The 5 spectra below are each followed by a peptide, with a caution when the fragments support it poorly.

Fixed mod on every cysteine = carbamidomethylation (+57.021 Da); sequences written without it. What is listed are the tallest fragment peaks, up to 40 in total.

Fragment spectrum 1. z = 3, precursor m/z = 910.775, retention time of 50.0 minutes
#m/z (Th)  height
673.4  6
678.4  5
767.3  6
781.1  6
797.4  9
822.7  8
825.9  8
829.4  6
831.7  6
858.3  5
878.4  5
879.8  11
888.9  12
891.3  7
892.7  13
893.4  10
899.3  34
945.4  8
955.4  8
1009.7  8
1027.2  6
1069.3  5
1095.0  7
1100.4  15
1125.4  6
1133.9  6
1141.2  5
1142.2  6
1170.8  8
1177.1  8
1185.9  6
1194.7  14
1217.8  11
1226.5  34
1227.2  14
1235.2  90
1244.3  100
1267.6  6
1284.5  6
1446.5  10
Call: DGFIVGIHSASNFTNTNNYFTSVPK
Conf.: fairly high, 90%
Interpreted peaks: [(678.4, "y6"), (955.4, "y8"), (1284.5, "y11"), (673.4, "b13^2+"), (1446.5, "b14"), (781.1, "b15^2+"), (831.7, "b16^2+"), (888.9, "b17^2+"), (945.4, "b18^2+"), (1027.2, "b19^2+"), (1194.7, "b22^2+"), (1244.3, "b23^2+"), (1267.6, "y11-NH3"), (1235.2, "b23-H2O^2+"), (879.8, "b17-H2O^2+ or b17-NH3^2+"), (1100.4, "b20^2+ or y20^2+")]

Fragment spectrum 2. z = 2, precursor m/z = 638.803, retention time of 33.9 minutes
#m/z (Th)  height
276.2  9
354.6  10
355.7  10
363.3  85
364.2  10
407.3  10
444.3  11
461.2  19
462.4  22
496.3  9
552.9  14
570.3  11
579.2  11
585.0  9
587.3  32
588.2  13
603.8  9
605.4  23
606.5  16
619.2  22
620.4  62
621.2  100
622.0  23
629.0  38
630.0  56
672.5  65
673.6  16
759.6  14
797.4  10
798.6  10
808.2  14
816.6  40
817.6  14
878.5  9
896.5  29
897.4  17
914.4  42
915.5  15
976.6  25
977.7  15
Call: DGQCGSPLVSTR
Conf.: high, 99%
Interpreted peaks: [(276.2, "y2"), (363.3, "y3"), (462.4, "y4"), (672.5, "y6"), (759.6, "y7"), (816.6, "y8"), (976.6, "y9"), (552.9, "y10^2+"), (461.2, "b4"), (605.4, "b6"), (914.4, "b9"), (587.3, "b6-H2O"), (797.4, "b8-H2O"), (896.5, "b9-H2O"), (444.3, "b4-NH3 or y4-H2O"), (630.0, "parent-H2O^2+"), (364.2, "y3 iso1"), (673.6, "y6 iso1"), (817.6, "y8 iso1"), (915.5, "b9 iso1"), (977.7, "y9 iso1")]

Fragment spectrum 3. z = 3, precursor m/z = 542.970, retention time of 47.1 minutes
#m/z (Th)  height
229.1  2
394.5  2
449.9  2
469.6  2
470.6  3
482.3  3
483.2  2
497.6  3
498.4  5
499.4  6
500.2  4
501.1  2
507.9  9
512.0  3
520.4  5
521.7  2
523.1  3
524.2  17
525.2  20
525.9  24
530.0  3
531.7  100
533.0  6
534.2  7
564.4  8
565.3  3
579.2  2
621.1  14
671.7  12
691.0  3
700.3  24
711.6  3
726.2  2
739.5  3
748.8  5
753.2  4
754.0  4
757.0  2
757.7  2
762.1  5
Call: NNGTLLVQSLHGVFK
Conf.: high, 99%
Interpreted peaks: [(394.5, "y7^2+"), (507.9, "y9^2+"), (564.4, "y10^2+"), (621.1, "y11^2+"), (671.7, "y12^2+"), (757.0, "y14^2+"), (229.1, "b2"), (500.2, "b5"), (482.3, "b5-H2O"), (700.3, "y13^2+ or y6")]

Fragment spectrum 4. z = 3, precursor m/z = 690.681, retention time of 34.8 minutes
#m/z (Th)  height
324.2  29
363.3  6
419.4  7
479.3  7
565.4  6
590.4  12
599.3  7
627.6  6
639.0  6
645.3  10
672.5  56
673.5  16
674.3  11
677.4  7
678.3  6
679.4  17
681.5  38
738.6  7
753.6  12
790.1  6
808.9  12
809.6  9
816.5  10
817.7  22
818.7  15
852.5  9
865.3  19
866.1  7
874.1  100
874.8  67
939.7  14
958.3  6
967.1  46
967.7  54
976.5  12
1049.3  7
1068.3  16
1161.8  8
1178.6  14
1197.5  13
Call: HWIQTKDGQCGSPLVSTR
Conf.: high, 99%
Interpreted peaks: [(363.3, "y3"), (672.5, "y6"), (816.5, "y8"), (976.5, "y9"), (1161.8, "y11"), (639.0, "y12^2+"), (753.6, "y14^2+"), (817.7, "y15^2+"), (874.1, "y16^2+"), (967.1, "y17^2+"), (645.3, "y17^3+"), (324.2, "b2"), (565.4, "b4"), (599.3, "b16^3+"), (958.3, "y17-H2O^2+"), (939.7, "b17-H2O^2+"), (673.5, "y6 iso1")]

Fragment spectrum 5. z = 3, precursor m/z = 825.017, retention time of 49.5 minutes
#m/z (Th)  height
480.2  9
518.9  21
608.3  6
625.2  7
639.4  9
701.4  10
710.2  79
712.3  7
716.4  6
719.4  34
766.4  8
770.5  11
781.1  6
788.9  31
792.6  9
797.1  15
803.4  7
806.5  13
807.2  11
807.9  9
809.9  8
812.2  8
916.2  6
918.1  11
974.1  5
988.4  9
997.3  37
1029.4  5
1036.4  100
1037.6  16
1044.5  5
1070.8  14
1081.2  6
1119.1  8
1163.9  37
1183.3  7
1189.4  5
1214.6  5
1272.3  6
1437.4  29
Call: SMSSM(ox)VSDTSCTFPSSDGIFWK
Conf.: low, 50%
Close rivals: SM(ox)SSMVSDTSCTFPSSDGIFWK (low, 40%)
Localization is not certain.
Interpreted peaks under the best match: [(480.2, "y3"), (1036.4, "y9"), (518.9, "y9^2+"), (766.4, "y13^2+"), (918.1, "y16^2+"), (639.4, "b6"), (1029.4, "b10"), (1189.4, "b11"), (1437.4, "b13"), (719.4, "b13^2+"), (997.3, "b19^2+"), (1070.8, "b20^2+"), (1163.9, "b21^2+"), (807.9, "y14-H2O^2+"), (1119.1, "y20-H2O^2+"), (1272.3, "b12-H2O"), (710.2, "b13-H2O^2+"), (988.4, "b19-H2O^2+"), (1037.6, "y9 iso1")]

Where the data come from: The digesting enzyme was trypsin. The spectra come from LTQ Orbitrap, and fragmentation was by CID. MS2 resolution: low (0.5 m/z tolerance).